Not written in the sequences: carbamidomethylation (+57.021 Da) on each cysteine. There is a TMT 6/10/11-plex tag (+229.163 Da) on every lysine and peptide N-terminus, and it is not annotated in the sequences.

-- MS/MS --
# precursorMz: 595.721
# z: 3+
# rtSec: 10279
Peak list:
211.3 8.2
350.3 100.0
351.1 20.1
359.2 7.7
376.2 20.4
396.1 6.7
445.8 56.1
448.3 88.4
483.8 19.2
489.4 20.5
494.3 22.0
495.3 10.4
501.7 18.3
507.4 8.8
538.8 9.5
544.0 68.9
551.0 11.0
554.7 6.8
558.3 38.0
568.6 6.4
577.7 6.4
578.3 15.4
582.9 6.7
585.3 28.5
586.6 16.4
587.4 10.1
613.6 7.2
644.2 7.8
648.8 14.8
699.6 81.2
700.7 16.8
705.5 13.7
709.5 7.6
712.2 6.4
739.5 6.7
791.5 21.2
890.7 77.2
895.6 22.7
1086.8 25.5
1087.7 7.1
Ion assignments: 376.2 -> y1 +K, 489.4 -> y2 +L, 699.6 -> y4 +PL, 350.3 -> y4++, 895.6 -> y6 +PV, 448.3 -> y6++, 644.2 -> b4, 791.5 -> b5 +F, 890.7 -> b6 +V, 445.8 -> b6++, 494.3 -> b7++ +P, 1086.8 -> b8 +V, 544.0 -> b8++, 648.8 -> b10++ +PL, 705.5 -> b11++ +L, 359.2 -> y1-NH3, 585.3 -> y3-NH3, 700.7 -> y4 iso1, 1087.7 -> b8 iso1
ID: ALVMFVPVPLLK
Reliability: 99%
Runners-up: none close
Formula: C82[13C]8H151N15[15N]2O17S
Calculated monoisotopic mass: 1784.1404 Da
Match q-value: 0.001
Source protein: 40S ribosomal protein S7 (PAPYR_4824, A0ABQ8UJ93)
Protein's organism: Paratrimastix pyriformis
Observed mass: 1784.141 Da

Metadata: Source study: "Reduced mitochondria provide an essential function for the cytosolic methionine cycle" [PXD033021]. The sample is from Paratrimastix pyriformis. The protein sample was treated with trypsin for digestion. The instrument was Orbitrap Fusion, and the fragmentation method was CID. Fragment tolerance: 0.5 m/z.